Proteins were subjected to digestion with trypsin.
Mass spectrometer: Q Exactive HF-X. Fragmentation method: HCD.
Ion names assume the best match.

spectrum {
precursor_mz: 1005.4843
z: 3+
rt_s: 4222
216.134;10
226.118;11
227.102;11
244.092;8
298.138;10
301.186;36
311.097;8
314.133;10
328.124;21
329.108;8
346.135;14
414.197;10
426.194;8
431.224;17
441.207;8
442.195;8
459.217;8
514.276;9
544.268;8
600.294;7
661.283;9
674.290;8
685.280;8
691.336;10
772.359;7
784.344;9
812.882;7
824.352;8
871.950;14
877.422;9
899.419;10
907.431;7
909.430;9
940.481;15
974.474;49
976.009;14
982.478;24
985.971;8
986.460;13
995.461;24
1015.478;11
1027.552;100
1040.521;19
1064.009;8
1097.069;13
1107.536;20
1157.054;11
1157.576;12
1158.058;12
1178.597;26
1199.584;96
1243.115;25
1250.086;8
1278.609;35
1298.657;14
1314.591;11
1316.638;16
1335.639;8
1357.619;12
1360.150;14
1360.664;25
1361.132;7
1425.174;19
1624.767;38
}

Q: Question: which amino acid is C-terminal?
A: Lysine [K].

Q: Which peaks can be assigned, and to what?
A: 301.186 = y3, 544.268 = y5, 691.336 = y6, 877.422 = y7, 974.474 = y8, 1199.584 = y10, 600.294 = y10 2+, 1314.591 = y11, 1624.767 = y14, 812.882 = y14 2+, 985.971 = y17 2+, 1064.009 = y19 2+, 1107.536 = y20 2+, 1157.054 = y21 2+, 1250.086 = y23 2+, 1278.609 = y24 2+, 346.135 = b4, 459.217 = b5, 1357.619 = b26 2+, 328.124 = b4-H2O, 329.108 = b4-NH3, 441.207 = b5-H2O, 442.195 = b5-NH3, 685.280 = b8-NH3, 784.344 = b9-NH3, 899.419 = b19-H2O 2+, 431.224 = a5, 216.134 = int(SK), 226.118 = int(PQ), 244.092 = int(QD), 426.194 = int(PNVD), 674.290 = int(PWFQD)

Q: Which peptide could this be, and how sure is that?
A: SNSGLGGEVSGVMSKPNVDPQPWFQDGPK
Reliability: very strong

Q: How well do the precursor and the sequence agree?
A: Theory gives m/z 1005.4819; the error is then +2.3 ppm.

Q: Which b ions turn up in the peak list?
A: b4, b5 and b26.

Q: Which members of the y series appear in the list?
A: y3, y5, y6, y7, y8, y10, y11, y14, y17, y19, y20, y21, y23 and y24.